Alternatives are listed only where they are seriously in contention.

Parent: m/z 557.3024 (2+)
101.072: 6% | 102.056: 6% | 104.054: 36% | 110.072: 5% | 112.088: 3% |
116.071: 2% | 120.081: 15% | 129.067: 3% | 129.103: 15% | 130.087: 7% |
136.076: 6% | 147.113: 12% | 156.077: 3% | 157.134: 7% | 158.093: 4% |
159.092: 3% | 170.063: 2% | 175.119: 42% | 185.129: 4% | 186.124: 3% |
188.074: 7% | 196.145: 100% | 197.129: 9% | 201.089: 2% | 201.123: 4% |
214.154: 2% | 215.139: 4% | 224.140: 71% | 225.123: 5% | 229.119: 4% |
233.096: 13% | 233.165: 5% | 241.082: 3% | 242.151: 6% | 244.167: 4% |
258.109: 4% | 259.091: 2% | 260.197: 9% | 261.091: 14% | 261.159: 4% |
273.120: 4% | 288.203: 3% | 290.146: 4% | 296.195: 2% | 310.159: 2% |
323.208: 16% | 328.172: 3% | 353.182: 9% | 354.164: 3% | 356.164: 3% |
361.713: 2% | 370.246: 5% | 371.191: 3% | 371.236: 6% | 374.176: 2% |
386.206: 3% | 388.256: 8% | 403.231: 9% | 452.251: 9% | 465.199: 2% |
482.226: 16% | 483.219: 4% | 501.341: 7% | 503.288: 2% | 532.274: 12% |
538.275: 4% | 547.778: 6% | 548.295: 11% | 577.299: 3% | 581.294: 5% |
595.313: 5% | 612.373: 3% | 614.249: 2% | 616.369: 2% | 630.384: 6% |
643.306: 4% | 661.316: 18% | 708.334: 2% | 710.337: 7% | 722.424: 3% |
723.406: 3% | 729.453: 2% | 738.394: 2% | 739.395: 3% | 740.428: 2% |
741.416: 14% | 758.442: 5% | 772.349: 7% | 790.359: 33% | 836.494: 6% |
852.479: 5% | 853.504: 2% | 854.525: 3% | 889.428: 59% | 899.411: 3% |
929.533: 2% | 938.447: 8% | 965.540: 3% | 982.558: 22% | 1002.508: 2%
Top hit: MELQE(-18.01)IQLK, probability 20% or MEIQE(-18.01)IQLK, probability 20%
Mass alone cannot separate the I and L versions.
Labelled peaks (top candidate): [(101.072, "imm Q"), (102.056, "imm E"), (104.054, "imm M"), (129.103, "y1-18"), (130.087, "y1-17"), (147.113, "y1"), (233.096, "a2"), (260.197, "y2"), (261.091, "b2"), (353.182, "internal LQE(-18.01)"), (356.164, "b3-18"), (361.713, "y6-18^2+"), (370.246, "y3-18"), (371.191, "internal ELQ"), (374.176, "b3"), (388.256, "y3"), (482.226, "internal ELQE(-18.01)"), (501.341, "y4"), (548.295, "parent-18^2+"), (612.373, "y5"), (708.334, "b6-18"), (722.424, "y6-18"), (723.406, "y6-17"), (740.428, "y6"), (836.494, "y7-17"), (965.540, "y8-17"), (982.558, "y8")]

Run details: Sample species: Homo sapiens. The digest was prepared with trypsin. Fragmentation was done with HCD.